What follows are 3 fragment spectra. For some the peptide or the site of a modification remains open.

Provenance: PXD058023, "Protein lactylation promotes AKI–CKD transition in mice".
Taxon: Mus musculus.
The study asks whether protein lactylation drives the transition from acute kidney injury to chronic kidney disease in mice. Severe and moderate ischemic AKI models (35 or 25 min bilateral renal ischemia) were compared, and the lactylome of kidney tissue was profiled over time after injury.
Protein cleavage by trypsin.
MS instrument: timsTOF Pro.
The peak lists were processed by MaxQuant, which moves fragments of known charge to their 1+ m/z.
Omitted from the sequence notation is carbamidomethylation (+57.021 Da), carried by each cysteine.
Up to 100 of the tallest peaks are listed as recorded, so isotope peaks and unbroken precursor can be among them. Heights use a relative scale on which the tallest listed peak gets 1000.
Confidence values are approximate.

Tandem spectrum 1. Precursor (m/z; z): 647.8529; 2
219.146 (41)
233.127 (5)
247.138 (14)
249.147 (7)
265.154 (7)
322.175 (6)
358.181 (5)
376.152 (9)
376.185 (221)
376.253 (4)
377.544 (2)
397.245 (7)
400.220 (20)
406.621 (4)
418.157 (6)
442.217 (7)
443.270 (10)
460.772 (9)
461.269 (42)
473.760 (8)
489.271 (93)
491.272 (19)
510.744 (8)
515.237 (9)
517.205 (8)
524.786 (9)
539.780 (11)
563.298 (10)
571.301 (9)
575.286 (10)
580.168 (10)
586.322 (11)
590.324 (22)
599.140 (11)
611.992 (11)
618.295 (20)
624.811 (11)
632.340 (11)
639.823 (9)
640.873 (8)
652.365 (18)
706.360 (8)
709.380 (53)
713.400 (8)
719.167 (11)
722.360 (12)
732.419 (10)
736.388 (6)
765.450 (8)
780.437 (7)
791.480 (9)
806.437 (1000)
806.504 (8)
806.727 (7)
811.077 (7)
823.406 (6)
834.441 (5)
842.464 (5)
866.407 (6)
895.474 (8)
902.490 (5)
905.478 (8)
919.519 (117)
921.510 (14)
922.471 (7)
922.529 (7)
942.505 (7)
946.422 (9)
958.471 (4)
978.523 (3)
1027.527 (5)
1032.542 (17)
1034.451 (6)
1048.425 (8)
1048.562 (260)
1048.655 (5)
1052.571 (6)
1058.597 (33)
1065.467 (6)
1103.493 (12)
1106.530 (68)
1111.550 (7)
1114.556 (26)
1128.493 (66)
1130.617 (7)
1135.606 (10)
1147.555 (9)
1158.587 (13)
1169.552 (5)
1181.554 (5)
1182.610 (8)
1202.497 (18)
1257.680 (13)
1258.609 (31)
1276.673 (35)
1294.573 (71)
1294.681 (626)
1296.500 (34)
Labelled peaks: [(652.37, "y4"), (709.38, "y5"), (806.44, "y6"), (919.52, "y7"), (1048.56, "y8"), (524.79, "y8++"), (376.19, "b3"), (489.27, "b4"), (586.32, "b5"), (902.49, "y7-NH3"), (219.15, "a2"), (400.22, "int. GQK(hib)")]
Proposed peptide: FVEIPGQK(hib)YK
Chance of being right: 75%
Runners-up: FVEIPGQKYK(hib) [15%]
Same sequence; the site is what is uncertain.
Protein match: Lupus La protein homolog (Ssb, P32067)
Species: Mus musculus

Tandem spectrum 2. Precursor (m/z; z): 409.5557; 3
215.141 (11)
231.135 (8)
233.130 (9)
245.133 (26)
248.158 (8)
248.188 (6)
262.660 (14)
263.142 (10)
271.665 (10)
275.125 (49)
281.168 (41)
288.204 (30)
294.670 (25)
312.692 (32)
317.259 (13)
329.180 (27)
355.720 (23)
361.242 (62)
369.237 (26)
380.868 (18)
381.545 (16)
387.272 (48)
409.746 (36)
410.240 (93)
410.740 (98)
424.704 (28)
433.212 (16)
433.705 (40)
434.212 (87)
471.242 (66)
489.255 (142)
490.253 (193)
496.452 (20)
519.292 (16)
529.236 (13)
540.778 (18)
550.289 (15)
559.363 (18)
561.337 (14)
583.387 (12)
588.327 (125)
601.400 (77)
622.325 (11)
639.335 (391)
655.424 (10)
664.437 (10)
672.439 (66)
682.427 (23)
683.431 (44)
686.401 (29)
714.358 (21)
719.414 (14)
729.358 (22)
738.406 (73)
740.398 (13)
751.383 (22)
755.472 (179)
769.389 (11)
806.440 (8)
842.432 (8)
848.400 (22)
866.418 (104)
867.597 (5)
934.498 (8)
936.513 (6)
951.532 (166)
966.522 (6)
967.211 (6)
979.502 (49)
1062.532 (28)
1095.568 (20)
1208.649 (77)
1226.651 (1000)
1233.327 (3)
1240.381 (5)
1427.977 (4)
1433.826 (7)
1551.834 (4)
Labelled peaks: [(248.16, "y2"), (361.24, "y3"), (639.34, "y5"), (738.41, "y6"), (275.13, "b2"), (489.26, "b3"), (245.13, "b3++"), (588.33, "b4"), (294.67, "b4++"), (751.38, "b5"), (866.42, "b6"), (433.71, "b6++"), (979.50, "b7"), (490.25, "b7++"), (540.78, "b8++"), (231.14, "y2-NH3"), (471.24, "b3-H2O"), (848.40, "b6-H2O"), (424.70, "b6-H2O++"), (1062.53, "b8-H2O"), (1226.65, "precursor")]
Proposed peptide: HHK(hib)VYDLTK
Chance of being right: 90%
PTMs: hydroxyisobutyrylation on K3
Cleavages seen: 7 of 8
Protein match: Cytochrome b5 (Cyb5a, P56395)
Species: Mus musculus

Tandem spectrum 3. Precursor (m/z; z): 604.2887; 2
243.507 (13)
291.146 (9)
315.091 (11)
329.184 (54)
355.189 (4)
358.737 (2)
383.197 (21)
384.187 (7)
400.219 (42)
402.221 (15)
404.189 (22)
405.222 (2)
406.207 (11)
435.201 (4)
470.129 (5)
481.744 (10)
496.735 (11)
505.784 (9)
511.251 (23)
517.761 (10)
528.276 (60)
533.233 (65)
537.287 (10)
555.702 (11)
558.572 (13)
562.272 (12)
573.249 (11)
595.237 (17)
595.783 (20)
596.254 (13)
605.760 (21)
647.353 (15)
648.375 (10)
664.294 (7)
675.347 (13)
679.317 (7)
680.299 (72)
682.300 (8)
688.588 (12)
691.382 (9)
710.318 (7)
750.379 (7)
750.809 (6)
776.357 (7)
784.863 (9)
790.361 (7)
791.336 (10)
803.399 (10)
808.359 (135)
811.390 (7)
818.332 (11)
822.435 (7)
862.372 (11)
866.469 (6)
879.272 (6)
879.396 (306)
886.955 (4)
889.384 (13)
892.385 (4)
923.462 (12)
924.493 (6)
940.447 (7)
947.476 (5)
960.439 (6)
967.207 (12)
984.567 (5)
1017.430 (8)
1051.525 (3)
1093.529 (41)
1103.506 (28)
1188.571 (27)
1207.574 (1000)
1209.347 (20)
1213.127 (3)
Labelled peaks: [(404.19, "y3"), (533.23, "y4"), (680.30, "y5"), (808.36, "y6"), (879.40, "y7"), (1093.53, "y8"), (329.18, "b2"), (400.22, "b3"), (528.28, "b4"), (675.35, "b5"), (791.34, "y6-NH3"), (862.37, "y7-NH3"), (383.20, "b3-NH3"), (511.25, "b4-NH3"), (647.35, "a5"), (1207.57, "precursor")]
Proposed peptide: NK(hib)AQFEDRN
Chance of being right: 90%
PTMs: hydroxyisobutyrylation on K2
Cleavages seen: 6 of 8
Protein match: Protein dpy-30 homolog (Dpy30, Q99LT0)
Species: Mus musculus